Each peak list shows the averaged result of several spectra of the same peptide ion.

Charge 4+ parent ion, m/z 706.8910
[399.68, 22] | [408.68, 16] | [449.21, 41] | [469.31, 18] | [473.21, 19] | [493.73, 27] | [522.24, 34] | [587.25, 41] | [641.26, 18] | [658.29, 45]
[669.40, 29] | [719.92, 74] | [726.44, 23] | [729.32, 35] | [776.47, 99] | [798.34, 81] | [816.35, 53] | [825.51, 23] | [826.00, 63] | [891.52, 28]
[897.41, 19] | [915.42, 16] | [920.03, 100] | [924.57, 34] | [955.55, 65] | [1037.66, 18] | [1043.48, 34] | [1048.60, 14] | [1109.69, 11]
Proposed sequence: C[+57.0215]ALQNAASVAGMVLTTQAIVVEKPKPK [0.99]
Molecular formula: C123H214N34O37S2; Calculated monoisotopic mass: 2823.5351 Da; Share of listed intensity explained: 86%; Backbone bonds with an ion: 17 of 26
Fragment ions: 469.31 is y_4, 726.44 is y_6, 825.51 is y_7, 924.57 is y_8, 1037.66 is y_9, 669.40 is y_12 2+, 719.92 is y_13 2+, 776.47 is y_14 2+, 826.00 is y_15 2+, 891.52 is y_16 2+, 920.03 is y_17 2+, 955.55 is y_18 2+, 1048.60 is y_20 2+, 473.21 is b_4, 587.25 is b_5, 658.29 is b_6, 729.32 is b_7, 816.35 is b_8, 915.42 is b_9, 1043.48 is b_11, 641.26 is b_6-NH3, 798.34 is b_8-H2O, 897.41 is b_9-H2O

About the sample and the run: The sample analysed here came from Zea mays. The data were collected using CID fragmentation.